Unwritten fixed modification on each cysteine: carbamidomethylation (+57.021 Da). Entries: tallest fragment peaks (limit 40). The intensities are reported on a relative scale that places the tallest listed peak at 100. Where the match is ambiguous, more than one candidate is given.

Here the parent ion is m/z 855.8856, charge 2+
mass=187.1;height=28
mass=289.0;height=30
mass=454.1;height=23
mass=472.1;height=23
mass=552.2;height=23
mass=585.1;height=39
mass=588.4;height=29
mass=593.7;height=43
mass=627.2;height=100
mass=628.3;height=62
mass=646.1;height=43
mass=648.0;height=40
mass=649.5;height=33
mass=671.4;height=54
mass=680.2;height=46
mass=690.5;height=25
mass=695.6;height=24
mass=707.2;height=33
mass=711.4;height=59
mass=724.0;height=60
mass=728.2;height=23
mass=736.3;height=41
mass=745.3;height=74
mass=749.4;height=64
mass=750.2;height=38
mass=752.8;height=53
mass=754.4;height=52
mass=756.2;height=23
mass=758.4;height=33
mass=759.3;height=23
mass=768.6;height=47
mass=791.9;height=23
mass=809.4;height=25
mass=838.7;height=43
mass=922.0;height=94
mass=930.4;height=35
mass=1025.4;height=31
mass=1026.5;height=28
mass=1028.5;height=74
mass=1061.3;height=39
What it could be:
1. DVPENMTDDVEKYR (60%)
2. something else (40%)
Peak identities: y6 809.4 | y8 1025.4 | a2 187.1

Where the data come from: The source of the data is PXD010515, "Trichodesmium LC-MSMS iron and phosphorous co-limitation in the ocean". The material is from Trichodesmium erythraeum IMS101. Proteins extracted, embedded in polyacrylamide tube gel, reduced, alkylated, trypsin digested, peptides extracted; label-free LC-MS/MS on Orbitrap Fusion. Sample conditions: strain: IMS101. Proteolytic enzyme: trypsin. The experiment used Orbitrap Fusion as its mass spectrometer. Fragment m/z values are accurate only to about 0.5.